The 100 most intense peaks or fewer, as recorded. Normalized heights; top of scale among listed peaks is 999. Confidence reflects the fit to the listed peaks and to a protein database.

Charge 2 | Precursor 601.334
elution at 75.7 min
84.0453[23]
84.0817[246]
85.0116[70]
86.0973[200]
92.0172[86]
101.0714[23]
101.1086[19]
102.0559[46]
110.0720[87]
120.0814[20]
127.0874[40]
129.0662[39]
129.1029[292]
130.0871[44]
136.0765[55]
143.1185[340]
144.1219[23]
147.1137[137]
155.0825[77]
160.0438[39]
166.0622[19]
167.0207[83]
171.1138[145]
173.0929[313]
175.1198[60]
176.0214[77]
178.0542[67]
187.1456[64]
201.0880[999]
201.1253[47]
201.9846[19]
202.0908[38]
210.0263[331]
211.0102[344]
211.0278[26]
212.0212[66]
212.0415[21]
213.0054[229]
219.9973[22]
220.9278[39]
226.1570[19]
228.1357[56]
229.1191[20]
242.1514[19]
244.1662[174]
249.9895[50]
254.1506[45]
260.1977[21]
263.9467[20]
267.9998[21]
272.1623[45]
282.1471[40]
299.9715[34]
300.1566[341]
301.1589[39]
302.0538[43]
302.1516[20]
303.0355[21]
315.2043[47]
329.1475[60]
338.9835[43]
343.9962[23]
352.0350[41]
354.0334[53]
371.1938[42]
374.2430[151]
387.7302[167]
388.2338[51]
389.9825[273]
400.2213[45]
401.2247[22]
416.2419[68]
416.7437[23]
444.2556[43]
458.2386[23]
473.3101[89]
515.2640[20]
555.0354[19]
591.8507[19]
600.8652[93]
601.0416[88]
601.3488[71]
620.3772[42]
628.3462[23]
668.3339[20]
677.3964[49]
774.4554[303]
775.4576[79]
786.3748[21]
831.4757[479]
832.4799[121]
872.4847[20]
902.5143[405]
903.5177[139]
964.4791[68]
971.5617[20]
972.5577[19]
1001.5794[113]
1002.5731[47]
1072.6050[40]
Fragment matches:
mz,ion
201.0880,b2
831.4757,y8
902.5143,y9
300.1566,b3
143.1185,int(VA-CO)
173.0929,a2
774.4554,y7
129.1029,y1-H2O
84.0817,Imm-K-NH3
86.0973,Imm-L/I
387.7302,y7++
374.2430,y3
171.1138,int(VA)
903.5177,y9 M+1
147.1137,y1
832.4799,y8 M+1
1001.5794,y10
473.3101,y4
775.4576,y7 M+1
155.0825,int(GP)
416.2419,y8++
228.1357,int(NL)
388.2338,y7++ M+1
677.3964,y6
201.1253,int(EV-CO)
102.0559,Imm-E
272.1623,a3
130.0871,y1-NH3
371.1938,b4
620.3772,y5
282.1471,b3-H2O
127.0874,int(GP-CO)
129.0662,int(AG)
301.1589,b3 M+1
202.0908,b2 M+1
144.1219,int(VA-CO) M+1
84.0453,Imm-E-H2O
101.0714,int(AG-CO)
628.3462,int(PGFVNL)
416.7437,y8++ M+1
260.1977,y2
515.2640,int(PGFVN)
120.0814,Imm-F
229.1191,int(EV)
302.1516,int(PGF)
101.1086,Imm-K
Peptide: AEVAGPGFVNLK, 99%
Monoisotopic mass: 1200.6503 Da; Share of listed intensity explained: 64%; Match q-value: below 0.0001; Residues the ladder does not order: A1-E2

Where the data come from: Digestion was done with trypsin. Recorded on Q Exactive.